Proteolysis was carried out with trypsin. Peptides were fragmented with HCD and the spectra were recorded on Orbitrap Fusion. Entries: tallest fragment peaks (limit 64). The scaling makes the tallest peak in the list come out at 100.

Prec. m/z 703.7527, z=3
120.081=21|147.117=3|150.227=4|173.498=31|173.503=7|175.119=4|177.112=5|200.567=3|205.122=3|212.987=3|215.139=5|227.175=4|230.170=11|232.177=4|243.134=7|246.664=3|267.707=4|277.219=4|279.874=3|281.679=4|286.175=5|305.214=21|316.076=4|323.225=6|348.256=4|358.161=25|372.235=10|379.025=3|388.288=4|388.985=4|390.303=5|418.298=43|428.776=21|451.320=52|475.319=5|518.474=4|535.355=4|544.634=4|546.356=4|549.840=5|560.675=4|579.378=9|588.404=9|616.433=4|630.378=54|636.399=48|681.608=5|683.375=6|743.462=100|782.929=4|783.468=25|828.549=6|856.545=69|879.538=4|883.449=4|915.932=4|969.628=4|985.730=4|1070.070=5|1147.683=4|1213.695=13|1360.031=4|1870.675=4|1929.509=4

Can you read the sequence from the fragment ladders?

The precursor m/z of 703.7527 at charge 3+ translates to a neutral mass of 2108.236 Da.

Start at 19.018 (water plus a proton) and follow the y series from the C-terminus:
y1 451.320: +432.302 = K(+304.21)
y2 579.378: +128.058 = Q
y3 636.399: +57.021 = G
y4 783.468: +147.069 = F
Last y ion to MH+: 1325.78 = a gap that this step does not resolve

b series (read from the N-terminus; start 1.007, a proton):
b1 418.298: +417.291 = L/I with the terminal +304.21
b3 630.378: +212.080 = a gap that fits D + P (order open)
b4 743.462: +113.084 = L/I
b5 856.545: +113.083 = L/I
b6 969.628: +113.083 = L/I
b8 1213.695: +244.067 = a gap that fits D + E (order open)

b 1213.695 plus y 783.468 differs from the neutral mass plus two protons by 113.09 = L/I

Sequence with mass gaps: [TMTpro]-L[212.080 Da]LLL[244.067 Da]LFGQK[TMTpro]. Read L as L or I.

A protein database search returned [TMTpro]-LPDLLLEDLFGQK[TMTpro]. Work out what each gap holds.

- PD: calculated 212.080, observed 212.080
- ED: calculated 244.070, observed 244.067
The peptide's calculated mass is 2108.238 Da.

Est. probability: 99%
Peak labels: y1 451.320, y2 579.378, y3 636.399, y4 783.468, b1 418.298, b3 630.378, b4 743.462, b5 856.545, b6 969.628, b8 1213.695, y2-NH3^2 281.679, a1 390.303, a5 828.549, int LE-CO 215.139, int LL 227.175, int LE 243.134, int LED 358.161, F immonium 120.081, whole tag 305.214